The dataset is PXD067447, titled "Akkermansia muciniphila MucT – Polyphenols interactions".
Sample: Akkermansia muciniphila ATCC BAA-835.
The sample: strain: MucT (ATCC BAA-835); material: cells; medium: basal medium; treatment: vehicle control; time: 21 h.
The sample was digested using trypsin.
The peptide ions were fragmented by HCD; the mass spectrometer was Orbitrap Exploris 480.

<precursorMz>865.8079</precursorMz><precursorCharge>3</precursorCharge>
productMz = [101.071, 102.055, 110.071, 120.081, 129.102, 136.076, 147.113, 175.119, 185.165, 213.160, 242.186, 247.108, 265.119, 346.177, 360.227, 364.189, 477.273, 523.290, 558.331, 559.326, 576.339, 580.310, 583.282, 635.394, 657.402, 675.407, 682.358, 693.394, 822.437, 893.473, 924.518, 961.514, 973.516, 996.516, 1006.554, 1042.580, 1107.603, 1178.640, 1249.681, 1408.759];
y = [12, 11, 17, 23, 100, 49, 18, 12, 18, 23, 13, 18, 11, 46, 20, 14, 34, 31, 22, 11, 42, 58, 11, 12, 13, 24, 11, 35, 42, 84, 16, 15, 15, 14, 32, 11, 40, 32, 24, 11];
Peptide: YTVLVVGSGLAGASAAATLAELGYNVK, probability 0.99
Modifications: none
Calculated mass: 2594.3956 Da
Explained intensity: 80%
Backbone bonds with an ion: 16 of 26
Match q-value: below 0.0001
Measured neutral mass: 2594.402 Da
Order not shown by the fragments: Y1-T2, G7-A15, N25-V26
Fragment assignments:
m/z 129.102: y1-H2O
m/z 893.473: y8
m/z 580.310: y5
m/z 136.076: Imm-Y
m/z 346.177: b3-H2O
m/z 822.437: y7
m/z 576.339: b5
m/z 1107.603: y10
m/z 693.394: y6
m/z 477.273: b4
m/z 1178.640: y11
m/z 1006.554: y9
m/z 523.290: y4
m/z 1249.681: y12
m/z 675.407: b6
m/z 213.160: internal-VL
m/z 558.331: b5-H2O
m/z 360.227: y3
m/z 147.113: y1
m/z 247.108: b2-H2O
m/z 185.165: internal-VL-CO
m/z 364.189: b3
m/z 657.402: b6-H2O
m/z 265.119: b2
m/z 102.055: Imm-E